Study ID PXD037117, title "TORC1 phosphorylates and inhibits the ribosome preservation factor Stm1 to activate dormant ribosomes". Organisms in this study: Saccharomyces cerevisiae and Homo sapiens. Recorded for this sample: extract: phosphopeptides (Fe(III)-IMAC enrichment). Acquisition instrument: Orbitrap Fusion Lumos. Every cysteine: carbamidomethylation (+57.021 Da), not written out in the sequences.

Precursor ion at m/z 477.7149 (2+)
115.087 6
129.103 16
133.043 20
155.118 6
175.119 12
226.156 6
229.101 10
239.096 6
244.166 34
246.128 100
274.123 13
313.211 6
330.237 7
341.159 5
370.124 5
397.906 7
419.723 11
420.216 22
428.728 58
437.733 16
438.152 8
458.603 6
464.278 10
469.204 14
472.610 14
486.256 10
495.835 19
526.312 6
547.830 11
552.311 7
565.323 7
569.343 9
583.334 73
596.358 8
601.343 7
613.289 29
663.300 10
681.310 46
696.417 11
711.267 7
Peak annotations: y1-H2O at 129.103, a1 at 133.043, y2-H2O at 226.156, y2 at 244.166, a2 at 246.128, b2 at 274.123, y6^2 at 341.159, parent-H3PO4^2 at 428.728, internal GGRS(ph) at 438.152, parent-NH3^2 at 469.204, y5-H3PO4 at 526.312, y6-H3PO4 at 583.334, b6-H3PO4 at 613.289, y6-H2O at 663.300, y6 at 681.310, y7-H3PO4 at 696.417, b6 at 711.267
Proposed sequence: CLGGRS(ph)PK 99%
PTMs: phosphorylation on S6
Explained intensity: 67%
Bonds covered: 2 of 7
Precursor neutral mass: 953.415 Da